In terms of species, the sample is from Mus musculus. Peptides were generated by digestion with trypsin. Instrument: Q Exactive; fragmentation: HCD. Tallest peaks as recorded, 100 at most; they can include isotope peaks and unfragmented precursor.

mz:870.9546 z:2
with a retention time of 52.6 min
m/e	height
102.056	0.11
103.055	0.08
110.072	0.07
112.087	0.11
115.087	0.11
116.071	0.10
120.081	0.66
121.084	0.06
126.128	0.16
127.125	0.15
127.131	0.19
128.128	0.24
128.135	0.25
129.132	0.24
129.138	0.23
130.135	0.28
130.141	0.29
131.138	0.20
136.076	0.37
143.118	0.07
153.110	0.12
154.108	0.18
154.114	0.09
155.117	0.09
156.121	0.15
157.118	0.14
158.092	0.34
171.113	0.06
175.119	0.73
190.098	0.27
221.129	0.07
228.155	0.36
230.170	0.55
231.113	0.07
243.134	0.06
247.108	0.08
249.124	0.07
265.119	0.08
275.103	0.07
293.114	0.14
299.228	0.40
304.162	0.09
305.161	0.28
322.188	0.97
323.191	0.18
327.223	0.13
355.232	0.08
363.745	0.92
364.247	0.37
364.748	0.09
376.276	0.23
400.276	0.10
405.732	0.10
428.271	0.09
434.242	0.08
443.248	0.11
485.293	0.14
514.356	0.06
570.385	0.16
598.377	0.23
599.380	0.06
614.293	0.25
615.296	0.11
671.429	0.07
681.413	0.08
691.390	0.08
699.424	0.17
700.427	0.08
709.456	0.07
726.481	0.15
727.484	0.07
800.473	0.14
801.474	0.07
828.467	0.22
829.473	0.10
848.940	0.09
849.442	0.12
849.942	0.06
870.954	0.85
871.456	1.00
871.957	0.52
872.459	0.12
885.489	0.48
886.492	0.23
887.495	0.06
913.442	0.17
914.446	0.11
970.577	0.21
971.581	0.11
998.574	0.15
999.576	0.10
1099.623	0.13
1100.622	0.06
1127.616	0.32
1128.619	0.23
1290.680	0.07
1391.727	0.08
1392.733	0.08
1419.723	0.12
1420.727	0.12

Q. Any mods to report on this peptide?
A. Yes, this peptide has a TMT 6/10/11-plex tag on the N-terminus.

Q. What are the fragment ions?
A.
175.12  y1 +R
322.19  y2 +F
614.29  y4 +YE
913.44  y7 +GIE
570.39  b3 +(+229.16)-LNL
699.42  b4 +E
828.47  b5 +E
885.49  b6 +G
998.57  b7 +I
1127.62  b8 +E
1290.68  b9 +Y
1419.72  b10 +E
158.09  y1-NH3
305.16  y2-NH3
681.41  b4-H2O
671.43  a4
800.47  a5
970.58  a7
1099.62  a8
1391.73  a10
870.95  precursor(2+)
102.06  E immonium
112.09  R-NH3 immonium
120.08  F immonium
136.08  Y immonium
230.17  whole tag
126.13  tag reporter
127.13  tag reporter
127.13  tag reporter
128.13  tag reporter
128.14  tag reporter
129.13  tag reporter
129.14  tag reporter
130.14  tag reporter
130.14  tag reporter
131.14  tag reporter
121.08  F immonium isotope
323.19  y2 isotope
615.30  y4 isotope
700.43  b4 isotope
801.47  a5 isotope
829.47  b5 isotope
871.46  precursor(2+) isotope
871.96  precursor(2+) 2nd isotope
872.46  precursor(2+) 3rd isotope
886.49  b6 isotope
887.50  b6 2nd isotope
914.45  y7 isotope
971.58  a7 isotope
999.58  b7 isotope
1100.62  a8 isotope
1128.62  b8 isotope
1392.73  a10 isotope
1420.73  b10 isotope

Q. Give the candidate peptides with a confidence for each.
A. (+229.16)-LNLEEGIEYEFR
Assignment confidence: 99%

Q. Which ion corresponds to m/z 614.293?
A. m/z 614.293 is y4: the last 4 residues (YEFR), charge 1+.